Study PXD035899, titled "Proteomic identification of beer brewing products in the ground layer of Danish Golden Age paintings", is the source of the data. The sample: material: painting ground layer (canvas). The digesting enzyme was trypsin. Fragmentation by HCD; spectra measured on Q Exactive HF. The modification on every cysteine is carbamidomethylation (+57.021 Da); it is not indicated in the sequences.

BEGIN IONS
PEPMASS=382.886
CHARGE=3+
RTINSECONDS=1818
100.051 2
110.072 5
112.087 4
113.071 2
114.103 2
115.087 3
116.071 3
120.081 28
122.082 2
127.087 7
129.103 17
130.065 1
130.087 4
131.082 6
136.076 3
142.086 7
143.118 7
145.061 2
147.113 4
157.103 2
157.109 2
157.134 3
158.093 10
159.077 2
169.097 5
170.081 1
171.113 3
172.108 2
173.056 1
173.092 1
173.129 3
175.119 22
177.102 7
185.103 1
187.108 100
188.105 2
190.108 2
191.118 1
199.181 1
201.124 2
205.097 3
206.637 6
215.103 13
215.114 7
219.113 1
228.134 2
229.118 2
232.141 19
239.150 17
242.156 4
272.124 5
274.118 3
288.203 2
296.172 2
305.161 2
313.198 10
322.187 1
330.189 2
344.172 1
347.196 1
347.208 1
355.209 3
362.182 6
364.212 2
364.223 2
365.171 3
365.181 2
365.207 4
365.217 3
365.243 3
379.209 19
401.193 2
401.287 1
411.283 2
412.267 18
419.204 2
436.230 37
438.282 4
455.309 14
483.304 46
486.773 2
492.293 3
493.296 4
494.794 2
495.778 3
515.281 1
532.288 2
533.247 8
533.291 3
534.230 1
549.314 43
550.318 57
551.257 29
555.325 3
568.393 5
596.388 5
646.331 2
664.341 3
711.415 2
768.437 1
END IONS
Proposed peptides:
- RLVNIDNFR (confidence 0.99)
PTMs: none | Elemental formula: C50H83N17O14 | Matched intensity: 32% | Cleavages seen: 5 of 8 | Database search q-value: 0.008 | Measured neutral mass: 1145.636 Da | Order not fixed by the main ion series: R1-N4
What each peak is: [(483.30, "b4"), (436.23, "y3"), (551.26, "y4"), (120.08, "imm. F"), (175.12, "y1"), (455.31, "a4"), (158.09, "y1-17"), (533.25, "y4-18"), (127.09, "b2-17^2+"), (568.39, "a5"), (596.39, "b5"), (112.09, "imm. R-17"), (242.16, "b4^2+"), (664.34, "y5"), (419.20, "y3-17"), (711.42, "b6"), (646.33, "y5-18"), (157.11, "y1-18"), (305.16, "y2-17"), (322.19, "y2"), (534.23, "y4-17"), (347.21, "b6-18^2+")]